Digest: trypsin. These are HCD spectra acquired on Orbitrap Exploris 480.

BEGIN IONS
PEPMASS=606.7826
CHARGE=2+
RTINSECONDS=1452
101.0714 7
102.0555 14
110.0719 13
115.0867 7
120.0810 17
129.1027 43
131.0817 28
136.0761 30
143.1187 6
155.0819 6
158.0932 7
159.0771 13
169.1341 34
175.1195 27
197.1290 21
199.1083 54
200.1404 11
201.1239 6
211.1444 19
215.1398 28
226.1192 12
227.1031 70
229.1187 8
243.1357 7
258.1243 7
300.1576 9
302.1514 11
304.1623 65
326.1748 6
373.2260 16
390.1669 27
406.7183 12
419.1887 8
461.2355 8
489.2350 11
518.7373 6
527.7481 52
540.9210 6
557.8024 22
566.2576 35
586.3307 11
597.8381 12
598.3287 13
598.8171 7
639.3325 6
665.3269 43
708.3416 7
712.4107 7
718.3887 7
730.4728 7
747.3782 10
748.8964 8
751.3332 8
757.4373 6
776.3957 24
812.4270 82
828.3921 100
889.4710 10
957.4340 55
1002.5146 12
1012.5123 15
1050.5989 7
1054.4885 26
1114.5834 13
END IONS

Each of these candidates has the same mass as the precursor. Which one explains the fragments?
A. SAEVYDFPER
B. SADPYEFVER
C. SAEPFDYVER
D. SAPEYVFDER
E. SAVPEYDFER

Option D. For the b and y ions, the match counts are 5 for A, 5 for B, 6 for C, 10 for D and 6 for E.

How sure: confident
Labelled peaks: immonium E = 102.0555 | immonium F = 120.0810 | a2 = 131.0817 | immonium Y = 136.0761 | y1-NH3 = 158.0932 | b2 = 159.0771 | y1 = 175.1195 | y2 = 304.1623 | internal PEY = 390.1669 | y3 = 419.1887 | internal PEYV = 489.2350 | y8-H2O²⁺ = 518.7373 | y8²⁺ = 527.7481 | y4 = 566.2576 | y5 = 665.3269 | internal PEYVFD = 751.3332 | y6 = 828.3921 | y7 = 957.4340 | y8 = 1054.4885